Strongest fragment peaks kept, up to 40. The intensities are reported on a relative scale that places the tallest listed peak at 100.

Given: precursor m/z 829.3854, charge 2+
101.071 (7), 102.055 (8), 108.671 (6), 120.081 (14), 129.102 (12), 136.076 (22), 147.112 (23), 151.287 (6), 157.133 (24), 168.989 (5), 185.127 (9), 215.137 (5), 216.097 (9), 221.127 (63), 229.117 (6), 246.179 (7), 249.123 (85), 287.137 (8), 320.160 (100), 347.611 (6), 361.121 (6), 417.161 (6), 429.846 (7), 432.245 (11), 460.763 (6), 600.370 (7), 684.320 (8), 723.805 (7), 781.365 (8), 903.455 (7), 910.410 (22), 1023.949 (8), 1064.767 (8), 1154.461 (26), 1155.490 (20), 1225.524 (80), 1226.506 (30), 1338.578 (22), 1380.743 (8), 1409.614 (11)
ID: TFAIADEEDYAGEVK
Assignment confidence: near certain, 99%
Modified residues: none
Elemental formula: C73H108N16O28
Calculated mass: 1656.7519 Da
Explained intensity: 74%
Bond coverage: 9 of 14
Protein match: Protein disulfide-isomerase A4 (PDIA4, P13667)
Organism: Homo sapiens
Ions assigned:
102.055,immonium E
120.081,immonium F
129.102,y1-H2O
136.076,immonium Y
147.112,y1
157.133,AI-CO internal
185.127,AI internal
221.127,a2
229.117,EV internal
246.179,y2
249.123,b2
320.160,b3
432.245,y4
781.365,y7
910.410,y8
1155.490,b10
1225.524,y11
1226.506,b11

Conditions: Sample: Homo sapiens. Sample details: material: colorectal tissue, microdissected cells (FFPE); clinical group: normal mucosa. Peptides were fragmented with HCD.